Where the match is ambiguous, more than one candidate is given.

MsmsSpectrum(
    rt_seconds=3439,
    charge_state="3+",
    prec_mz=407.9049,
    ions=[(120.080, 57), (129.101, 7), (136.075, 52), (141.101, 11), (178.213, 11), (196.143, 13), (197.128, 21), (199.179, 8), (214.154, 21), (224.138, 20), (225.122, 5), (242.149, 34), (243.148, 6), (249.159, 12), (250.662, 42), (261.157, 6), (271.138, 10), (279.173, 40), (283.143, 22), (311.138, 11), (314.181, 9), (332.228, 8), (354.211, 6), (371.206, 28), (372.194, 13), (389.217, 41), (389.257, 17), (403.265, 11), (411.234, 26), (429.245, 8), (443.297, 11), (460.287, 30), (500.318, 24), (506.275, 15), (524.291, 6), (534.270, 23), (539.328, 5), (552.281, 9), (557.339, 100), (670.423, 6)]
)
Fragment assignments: 460.287 y3 | 557.339 y4 | 279.173 y4 2+ | 670.423 y5 | 242.149 b2 | 389.217 b3 | 552.281 b4 | 129.101 y1-H2O | 539.328 y4-H2O | 224.138 b2-H2O | 225.122 b2-NH3 | 371.206 b3-H2O | 372.194 b3-NH3 | 534.270 b4-H2O | 214.154 a2 | 261.157 internal LF | 283.143 internal FY-CO | 311.138 internal FY | 314.181 internal AK(gg) | 411.234 internal PAK(gg) | 120.080 immonium F | 136.075 immonium Y
Putative peptide: QLFYLPAK(gg)K - fairly confident; alternatively QLFYLPAKK(gg) - doubtful
Modifications: a diglycine remnant of ubiquitin on K8
Monoisotopic mass: 1220.6917 Da
Intensity explained: 70%
Taxon: Homo sapiens
Residues whose order the peaks leave open: Q1-L2, A7-K9

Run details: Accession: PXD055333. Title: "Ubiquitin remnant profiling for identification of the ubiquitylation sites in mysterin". The biological material was derived from Homo sapiens. Sample details: strain: HEK293T; material: cells; genotype: mysterin RING finger mutant (H4014N) overexpression; extract: K-ε-GG ubiquitin remnant peptide enrichment. Proteins were subjected to digestion with trypsin. The mass spectrometer used was Orbitrap Fusion Lumos, with HCD as the fragmentation method.